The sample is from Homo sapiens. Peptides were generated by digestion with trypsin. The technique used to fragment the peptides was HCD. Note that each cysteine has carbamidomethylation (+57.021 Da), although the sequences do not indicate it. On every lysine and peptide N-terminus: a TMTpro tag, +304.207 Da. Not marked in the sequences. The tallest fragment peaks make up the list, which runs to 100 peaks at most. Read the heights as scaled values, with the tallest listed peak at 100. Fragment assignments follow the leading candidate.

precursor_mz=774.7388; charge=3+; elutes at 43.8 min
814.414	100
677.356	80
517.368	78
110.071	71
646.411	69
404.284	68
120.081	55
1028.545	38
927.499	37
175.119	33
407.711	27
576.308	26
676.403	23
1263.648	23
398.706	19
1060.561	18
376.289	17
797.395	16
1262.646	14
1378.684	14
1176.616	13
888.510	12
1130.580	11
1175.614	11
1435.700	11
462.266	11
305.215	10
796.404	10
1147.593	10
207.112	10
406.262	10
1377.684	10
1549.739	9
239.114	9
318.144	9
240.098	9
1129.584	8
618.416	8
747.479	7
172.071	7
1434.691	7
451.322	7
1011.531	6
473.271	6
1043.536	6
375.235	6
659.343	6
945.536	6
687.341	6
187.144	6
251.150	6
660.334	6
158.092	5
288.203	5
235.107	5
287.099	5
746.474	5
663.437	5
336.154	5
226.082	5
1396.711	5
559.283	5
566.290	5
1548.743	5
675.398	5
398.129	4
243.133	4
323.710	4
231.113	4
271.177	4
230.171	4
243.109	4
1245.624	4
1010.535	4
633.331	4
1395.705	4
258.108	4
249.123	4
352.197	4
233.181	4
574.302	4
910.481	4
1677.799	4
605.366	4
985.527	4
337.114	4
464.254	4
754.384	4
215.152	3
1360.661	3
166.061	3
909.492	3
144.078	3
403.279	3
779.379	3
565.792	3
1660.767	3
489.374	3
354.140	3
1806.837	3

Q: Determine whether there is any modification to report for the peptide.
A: No modification to report.

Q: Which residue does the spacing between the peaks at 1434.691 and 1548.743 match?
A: The step is 114.052; asparagine (N) has residue mass 114.043 and matches it.

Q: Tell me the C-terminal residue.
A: Arginine (R)

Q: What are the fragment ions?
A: 175.119 is y1 +R, 288.203 is y2 +L, 375.235 is y3 +S, 462.266 is y4 +S, 576.308 is y5 +N, 677.356 is y6 +T, 814.414 is y7 +H, 407.711 is y7²⁺, 927.499 is y8 +I, 464.254 is y8²⁺, 1028.545 is y9 +T, 1175.614 is y10 +F, 1262.646 is y11 +S, 1377.684 is y12 +D, 1434.691 is y13 +G, 1548.743 is y14 +N, 404.284 is b1 +V, 517.368 is b2 +I, 646.411 is b3 +E, 888.510 is b5 +QN, 945.536 is b6 +G, 1060.561 is b7 +D, 1147.593 is b8 +S, 1395.705 is b10 +FT, 158.092 is y1-NH3, 271.177 is y2-NH3, 559.283 is y5-NH3, 659.343 is y6-H2O, 660.334 is y6-NH3, 796.404 is y7-H2O, 797.395 is y7-NH3, 398.706 is y7-H2O²⁺, 909.492 is y8-H2O, 910.481 is y8-NH3, 1010.535 is y9-H2O, 1011.531 is y9-NH3, 1245.624 is y11-NH3, 1360.661 is y12-NH3, 1043.536 is b7-NH3, 1129.584 is b8-H2O, 1378.684 is b10-NH3, 376.289 is a1, 489.374 is a2, 618.416 is a3, 144.078 is int NG-CO, 172.071 is int NG, 207.112 is int SF-CO, 231.113 is int FT-H2O, 235.107 is int SF, 239.114 is int HT, 240.098 is int EQ-H2O, 243.109 is int QN, 243.133 is int IE, 249.123 is int FT, 251.150 is int IH, 258.108 is int EQ, 287.099 is int NGD, 318.144 is int SFT-H2O, 336.154 is int SFT, 352.197 is int TIH, 110.071 is Imm-H, 120.081 is Imm-F, 305.215 is whole tag, 1130.580 is b8-H2O isotope, 1176.616 is y10 isotope, 1396.711 is b10 isotope, 1435.700 is y13 isotope

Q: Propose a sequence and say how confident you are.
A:
1. VIEQNGDSFTIHTNSSLR [99%]

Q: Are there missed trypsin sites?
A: It has none.

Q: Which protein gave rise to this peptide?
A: Retinoid-binding protein 7 (RBP7, Q96R05), residues 42 to 59.